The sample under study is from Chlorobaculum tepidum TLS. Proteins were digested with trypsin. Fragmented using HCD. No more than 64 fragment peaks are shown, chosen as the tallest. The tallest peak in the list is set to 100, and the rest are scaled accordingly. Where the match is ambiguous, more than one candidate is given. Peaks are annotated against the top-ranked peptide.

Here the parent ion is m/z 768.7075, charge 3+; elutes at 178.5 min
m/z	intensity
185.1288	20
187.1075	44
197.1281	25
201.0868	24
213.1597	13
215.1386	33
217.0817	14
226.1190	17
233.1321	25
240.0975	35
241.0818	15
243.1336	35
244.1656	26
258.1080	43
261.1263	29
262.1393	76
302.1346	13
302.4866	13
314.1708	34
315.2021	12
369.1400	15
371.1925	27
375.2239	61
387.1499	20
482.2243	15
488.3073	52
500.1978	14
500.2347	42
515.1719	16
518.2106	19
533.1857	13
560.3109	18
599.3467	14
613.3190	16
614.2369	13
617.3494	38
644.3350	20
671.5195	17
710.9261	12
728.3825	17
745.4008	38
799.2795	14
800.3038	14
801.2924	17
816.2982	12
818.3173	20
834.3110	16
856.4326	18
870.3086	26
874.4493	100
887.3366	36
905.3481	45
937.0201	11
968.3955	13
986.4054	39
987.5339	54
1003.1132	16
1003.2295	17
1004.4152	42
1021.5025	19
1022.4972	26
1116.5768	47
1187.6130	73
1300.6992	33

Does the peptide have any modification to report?
Nope.

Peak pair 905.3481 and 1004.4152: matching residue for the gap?
A residue mass of 99.0684, that of valine (V), matches the observed gap of 99.0671.

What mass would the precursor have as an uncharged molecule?
With 1.00728 as the proton mass, (m/z − 1.00728) × 3 = 2303.101 Da.

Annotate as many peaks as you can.
mz,ion
185.1288,internal LA
187.1075,b2
201.0868,internal AE
213.1597,internal VL
215.1386,internal EL-28
217.0817,internal DT
240.0975,internal EQ-18
243.1336,internal EL
258.1080,internal EQ
262.1393,y2
302.1346,b3
314.1708,internal LAE
369.1400,internal EQE-18
371.1925,internal LEQ
375.2239,y3
387.1499,internal EQE
488.3073,y4
500.1978,b5-18
500.2347,internal ELEQ
518.2106,b5
614.2369,b6-18
617.3494,y5
728.3825,y6-17
745.4008,y6
816.2982,b8-18
834.3110,b8
856.4326,y7-18
874.4493,y7
887.3366,b9-18
905.3481,b9
986.4054,b10-18
987.5339,y8
1004.4152,b10
1116.5768,y9
1187.6130,y10
1300.6992,y11

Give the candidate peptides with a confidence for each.
SVDDTNSDAVLAELEQEILDK (prob. 99%)

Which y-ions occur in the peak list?
y2, y3, y4, y5, y6, y7, y8, y9, y10 and y11.

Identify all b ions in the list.
b2, b3, b5, b8, b9 and b10.

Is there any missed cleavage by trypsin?
Zero missed sites.